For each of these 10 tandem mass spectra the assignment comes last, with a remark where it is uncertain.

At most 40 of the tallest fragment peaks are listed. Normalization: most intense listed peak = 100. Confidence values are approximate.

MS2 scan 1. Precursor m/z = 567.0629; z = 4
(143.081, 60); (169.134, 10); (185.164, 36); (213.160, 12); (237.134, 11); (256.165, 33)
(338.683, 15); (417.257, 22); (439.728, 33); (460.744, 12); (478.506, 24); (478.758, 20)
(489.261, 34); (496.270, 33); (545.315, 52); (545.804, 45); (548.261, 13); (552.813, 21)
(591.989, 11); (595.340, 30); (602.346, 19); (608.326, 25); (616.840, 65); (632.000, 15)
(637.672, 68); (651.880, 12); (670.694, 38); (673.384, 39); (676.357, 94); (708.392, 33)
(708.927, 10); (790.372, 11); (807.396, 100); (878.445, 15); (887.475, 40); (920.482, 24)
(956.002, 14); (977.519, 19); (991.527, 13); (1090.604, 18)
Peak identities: 417.257 -> y3, 545.315 -> y4, 676.357 -> y5, 338.683 -> y5++, 807.396 -> y6, 920.482 -> y7, 460.744 -> y7++, 887.475 -> y14++, 591.989 -> y14+++, 956.002 -> y15++, 637.672 -> y15+++, 478.506 -> y15++++, 670.694 -> y16+++, 708.392 -> y17+++, 143.081 -> b1, 256.165 -> b2, 616.840 -> b10++, 673.384 -> b11++, 790.372 -> y6-NH3, 608.326 -> b10-NH3++, 185.164 -> LV-CO internal, 213.160 -> LV internal, 237.134 -> VH internal, 478.758 -> y15++++ isotope
Top candidate: (carb)-VLVHNVRELEILMMQNRK (probable)
Mods: carbamylation on the N-terminus
Order taken from the database: N5-E10, N16-K18

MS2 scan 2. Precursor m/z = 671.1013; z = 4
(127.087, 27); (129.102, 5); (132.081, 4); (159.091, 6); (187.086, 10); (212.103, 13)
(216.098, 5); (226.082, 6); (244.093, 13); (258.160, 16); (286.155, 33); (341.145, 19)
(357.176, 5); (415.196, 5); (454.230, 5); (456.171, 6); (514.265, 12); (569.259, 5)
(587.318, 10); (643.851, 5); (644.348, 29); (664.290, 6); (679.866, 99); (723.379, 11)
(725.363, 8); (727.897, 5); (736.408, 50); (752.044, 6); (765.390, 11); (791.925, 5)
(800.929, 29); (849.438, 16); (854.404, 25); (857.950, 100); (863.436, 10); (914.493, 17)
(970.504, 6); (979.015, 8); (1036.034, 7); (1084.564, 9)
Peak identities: no assignments
Top candidate: no reliable match

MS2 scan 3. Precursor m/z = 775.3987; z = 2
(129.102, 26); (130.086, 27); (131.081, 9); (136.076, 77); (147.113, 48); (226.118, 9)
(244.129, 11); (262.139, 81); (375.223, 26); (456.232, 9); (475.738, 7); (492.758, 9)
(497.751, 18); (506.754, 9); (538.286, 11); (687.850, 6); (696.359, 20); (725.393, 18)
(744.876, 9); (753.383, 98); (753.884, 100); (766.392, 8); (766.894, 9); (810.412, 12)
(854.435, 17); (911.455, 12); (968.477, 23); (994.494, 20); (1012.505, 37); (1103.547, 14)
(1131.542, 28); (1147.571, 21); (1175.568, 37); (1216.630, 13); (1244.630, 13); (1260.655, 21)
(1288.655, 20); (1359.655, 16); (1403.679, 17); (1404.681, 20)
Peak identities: 147.113 -> y1, 262.139 -> y2, 375.223 -> y3, 538.286 -> y4, 696.359 -> y6, 725.393 -> b6, 854.435 -> b7, 911.455 -> b8, 456.232 -> b8++, 1012.505 -> b9, 506.754 -> b9++, 1175.568 -> b10, 1288.655 -> b11, 1403.679 -> b12, 129.102 -> y1-H2O, 130.086 -> y1-NH3, 244.129 -> y2-H2O, 994.494 -> b9-H2O, 497.751 -> b9-H2O++, 1147.571 -> a10, 1260.655 -> a11, 766.392 -> p-H2O++, 753.383 -> PRE(cam)AIE internal, 136.076 -> immonium Y, 766.894 -> p-H2O++ isotope, 1404.681 -> b12 isotope
Top candidate: TPRE(cam)AIEGTYIDK (outside chance); or (cam)-TPREAIEGTYIDK (outside chance)
These differ only in where the modification sits.

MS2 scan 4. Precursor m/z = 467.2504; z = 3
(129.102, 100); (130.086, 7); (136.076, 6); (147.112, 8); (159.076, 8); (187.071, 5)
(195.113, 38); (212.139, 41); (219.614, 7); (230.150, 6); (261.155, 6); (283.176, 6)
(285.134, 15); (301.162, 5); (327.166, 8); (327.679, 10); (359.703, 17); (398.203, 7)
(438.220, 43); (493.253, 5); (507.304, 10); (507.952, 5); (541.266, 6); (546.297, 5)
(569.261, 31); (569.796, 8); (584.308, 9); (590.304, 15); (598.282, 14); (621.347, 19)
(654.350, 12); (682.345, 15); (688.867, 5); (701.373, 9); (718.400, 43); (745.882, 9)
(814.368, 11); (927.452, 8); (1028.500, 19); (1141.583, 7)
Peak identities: 147.112 -> y1, 507.304 -> y4, 621.347 -> y5, 718.400 -> y6, 359.703 -> y6++, 301.162 -> b2, 438.220 -> b3, 219.614 -> b3++, 569.261 -> b4, 285.134 -> b4++, 682.345 -> b5, 129.102 -> y1-H2O, 130.086 -> y1-NH3, 701.373 -> y6-NH3, 541.266 -> a4, 654.350 -> a5
Top candidate: (carb)-TRHMLPNGFRK (probable)
Mods: carbamylation on the N-terminus
Order taken from the database: T1-R2, G8-R10

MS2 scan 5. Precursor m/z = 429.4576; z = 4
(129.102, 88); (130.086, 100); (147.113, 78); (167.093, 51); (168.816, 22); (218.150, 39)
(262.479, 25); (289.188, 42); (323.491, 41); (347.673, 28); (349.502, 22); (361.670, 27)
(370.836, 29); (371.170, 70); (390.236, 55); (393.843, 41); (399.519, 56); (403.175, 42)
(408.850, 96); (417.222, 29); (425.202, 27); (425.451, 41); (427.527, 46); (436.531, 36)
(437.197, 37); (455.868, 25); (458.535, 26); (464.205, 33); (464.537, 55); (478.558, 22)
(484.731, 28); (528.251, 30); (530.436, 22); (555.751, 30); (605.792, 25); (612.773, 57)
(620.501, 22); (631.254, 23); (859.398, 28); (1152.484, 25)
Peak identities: 147.113 -> y1, 218.150 -> y2, 289.188 -> y3, 390.236 -> y4, 528.251 -> b4, 361.670 -> b5++, 859.398 -> b6, 555.751 -> b8++, 370.836 -> b8+++, 612.773 -> b9++, 408.850 -> b9+++, 129.102 -> y1-H2O, 130.086 -> y1-NH3, 425.202 -> p-NH3++++, 425.451 -> p-NH3++++ isotope
Top candidate: RDQQH(cam)HHNNTTAAK (uncertain); or RDQQHH(cam)HNNTTAAK (outside chance); or (cam)-RDQQHHHNNTTAAK (outside chance)
These differ only in where the modification sits.

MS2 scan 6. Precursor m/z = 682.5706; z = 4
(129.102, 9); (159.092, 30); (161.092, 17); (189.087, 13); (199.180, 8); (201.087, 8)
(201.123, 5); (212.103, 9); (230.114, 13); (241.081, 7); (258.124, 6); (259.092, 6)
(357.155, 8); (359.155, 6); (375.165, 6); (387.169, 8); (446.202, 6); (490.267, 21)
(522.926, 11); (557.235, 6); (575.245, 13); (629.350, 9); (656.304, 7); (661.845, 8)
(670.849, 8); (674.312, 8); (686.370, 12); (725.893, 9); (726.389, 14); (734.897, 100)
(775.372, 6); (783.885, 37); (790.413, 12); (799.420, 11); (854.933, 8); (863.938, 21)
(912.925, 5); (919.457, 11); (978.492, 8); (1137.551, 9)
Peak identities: 783.885 -> y13++, 522.926 -> y13+++, 912.925 -> y15++, 189.087 -> b2, 375.165 -> b3, 446.202 -> b4, 575.245 -> b5, 674.312 -> b6, 129.102 -> y1-H2O, 629.350 -> y11-H3PO4++, 686.370 -> y12-H3PO4++, 734.897 -> y13-H3PO4++, 799.420 -> y14-H3PO4++, 863.938 -> y15-H3PO4++, 978.492 -> y17-H3PO4++, 357.155 -> b3-H2O, 557.235 -> b5-H2O, 656.304 -> b6-H2O, 161.092 -> a2, 201.087 -> AE internal, 201.123 -> VT internal, 212.103 -> PN internal, 230.114 -> TQ internal, 241.081 -> EE-H2O internal, 258.124 -> WA internal, 259.092 -> EE internal, 359.155 -> TQE internal, 387.169 -> WAE internal, 159.092 -> immonium W
Top candidate: TSWAEVTQEEPNS(ph)SNQRKLSVEK (uncertain); or TSWAEVTQEEPNSSNQRKLS(ph)VEK (outside chance); or TSWAEVTQEEPNSS(ph)NQRKLSVEK (outside chance)
These differ only in where the modification sits.

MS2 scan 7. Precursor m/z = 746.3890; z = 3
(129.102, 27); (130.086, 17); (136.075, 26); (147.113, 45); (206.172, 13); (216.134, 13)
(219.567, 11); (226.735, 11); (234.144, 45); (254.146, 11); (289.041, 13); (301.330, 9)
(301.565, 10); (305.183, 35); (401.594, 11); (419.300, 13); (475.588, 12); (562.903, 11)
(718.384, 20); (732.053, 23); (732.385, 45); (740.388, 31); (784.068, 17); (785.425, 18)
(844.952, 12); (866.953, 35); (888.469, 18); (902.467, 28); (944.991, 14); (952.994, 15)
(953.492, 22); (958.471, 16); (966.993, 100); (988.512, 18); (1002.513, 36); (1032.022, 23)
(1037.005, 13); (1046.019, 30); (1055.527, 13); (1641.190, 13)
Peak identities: no assignments
Top candidate: no peptide assigned

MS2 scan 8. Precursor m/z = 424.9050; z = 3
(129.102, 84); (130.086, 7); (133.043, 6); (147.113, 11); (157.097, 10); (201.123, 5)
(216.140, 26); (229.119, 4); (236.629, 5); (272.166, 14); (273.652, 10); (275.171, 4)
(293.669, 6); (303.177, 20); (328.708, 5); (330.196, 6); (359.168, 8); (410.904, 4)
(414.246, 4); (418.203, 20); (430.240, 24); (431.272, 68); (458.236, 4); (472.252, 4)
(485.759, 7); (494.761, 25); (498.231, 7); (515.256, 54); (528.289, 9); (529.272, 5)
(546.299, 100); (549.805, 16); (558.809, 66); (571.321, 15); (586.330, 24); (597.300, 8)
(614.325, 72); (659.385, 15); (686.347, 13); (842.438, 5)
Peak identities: 147.113 -> y1, 431.272 -> y4, 216.140 -> y4++, 546.299 -> y5, 273.652 -> y5++, 659.385 -> y6, 330.196 -> y6++, 558.809 -> y10++, 157.097 -> b1, 515.256 -> b4, 614.325 -> b5, 842.438 -> b7, 130.086 -> y1-NH3, 414.246 -> y4-NH3, 528.289 -> y5-H2O, 529.272 -> y5-NH3, 549.805 -> y10-H2O++, 498.231 -> b4-NH3, 597.300 -> b5-NH3, 129.102 -> a1, 586.330 -> a5, 201.123 -> LD-CO internal, 229.119 -> LD internal, 359.168 -> SRD internal, 458.236 -> SRDV internal
Top candidate: (carb)-ISRDVLDGARK (probable)
Mods: carbamylation on the N-terminus
Order taken from the database: S2-D4, G8-R10

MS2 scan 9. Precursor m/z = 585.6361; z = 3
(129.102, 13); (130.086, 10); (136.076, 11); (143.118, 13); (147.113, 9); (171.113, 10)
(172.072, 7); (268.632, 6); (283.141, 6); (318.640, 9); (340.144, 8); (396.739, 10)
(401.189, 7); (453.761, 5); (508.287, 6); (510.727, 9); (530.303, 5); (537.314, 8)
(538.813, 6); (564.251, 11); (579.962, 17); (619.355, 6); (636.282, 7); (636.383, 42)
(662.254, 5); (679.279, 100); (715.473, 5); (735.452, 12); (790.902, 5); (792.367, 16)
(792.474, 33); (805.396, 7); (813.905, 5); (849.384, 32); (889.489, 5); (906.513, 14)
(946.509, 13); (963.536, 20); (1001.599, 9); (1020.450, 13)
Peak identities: 147.113 -> y1, 537.314 -> y4, 636.383 -> y5, 735.452 -> y6, 792.474 -> y7, 396.739 -> y7++, 906.513 -> y8, 453.761 -> y8++, 963.536 -> y9, 538.813 -> y10++, 401.189 -> b3, 564.251 -> b4, 679.279 -> b5, 340.144 -> b5++, 792.367 -> b6, 849.384 -> b7, 1020.450 -> b9, 510.727 -> b9++, 129.102 -> y1-H2O, 130.086 -> y1-NH3, 619.355 -> y5-NH3, 889.489 -> y8-NH3, 946.509 -> y9-NH3, 530.303 -> y10-NH3++, 662.254 -> b5-NH3, 579.962 -> p-NH3+++, 143.118 -> LG-CO internal, 171.113 -> LG internal, 172.072 -> GN internal, 136.076 -> immonium Y
Top candidate: (carb)-SRNYDLGNGVVRFSK (probable)
Mods: carbamylation on the N-terminus
Order taken from the database: S1-N3, R12-S14

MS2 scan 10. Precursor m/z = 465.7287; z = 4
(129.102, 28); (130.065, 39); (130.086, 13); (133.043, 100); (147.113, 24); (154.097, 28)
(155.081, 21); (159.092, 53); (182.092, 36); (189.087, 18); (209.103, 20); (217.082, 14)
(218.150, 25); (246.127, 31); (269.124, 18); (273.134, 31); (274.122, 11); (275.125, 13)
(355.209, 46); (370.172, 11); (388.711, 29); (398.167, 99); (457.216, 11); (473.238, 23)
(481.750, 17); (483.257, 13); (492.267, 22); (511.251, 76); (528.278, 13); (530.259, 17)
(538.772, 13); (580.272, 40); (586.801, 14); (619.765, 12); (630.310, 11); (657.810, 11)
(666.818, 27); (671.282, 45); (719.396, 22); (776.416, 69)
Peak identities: 147.113 -> y1, 218.150 -> y2, 355.209 -> y3, 492.267 -> y4, 719.396 -> y7, 776.416 -> y8, 388.711 -> y8++, 481.750 -> y9++, 538.772 -> y10++, 398.167 -> b4, 511.251 -> b5, 671.282 -> b6, 129.102 -> y1-H2O, 130.086 -> y1-NH3, 473.238 -> y9-NH3++, 530.259 -> y10-NH3++, 586.801 -> y11-NH3++, 666.818 -> y12-NH3++, 182.092 -> b2-H2O, 269.124 -> b3-H2O, 370.172 -> a4, 483.257 -> a5, 209.103 -> HA internal, 246.127 -> IC(cam)-CO internal, 274.122 -> IC(cam) internal, 275.125 -> HH internal, 133.043 -> immonium C(cam), 159.092 -> immonium W
Top candidate: QASE(-h2o)IC(cam)INWGGGLHHAK (uncertain); or QAS(-h2o)EIC(cam)INWGGGLHHAK (uncertain)
These differ only in where the modification sits.

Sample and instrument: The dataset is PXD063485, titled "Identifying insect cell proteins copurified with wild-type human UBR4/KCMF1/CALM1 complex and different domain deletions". Sample species: Trichoplusia ni. Sample conditions: strain: High Five cells; material: purified recombinant human UBR4/KCMF1/CALM1 complex with copurified insect proteins; extract: HisTrap affinity and size-exclusion purification. The digest was prepared with trypsin. The spectra come from Orbitrap Exploris 480, and fragmentation was by HCD.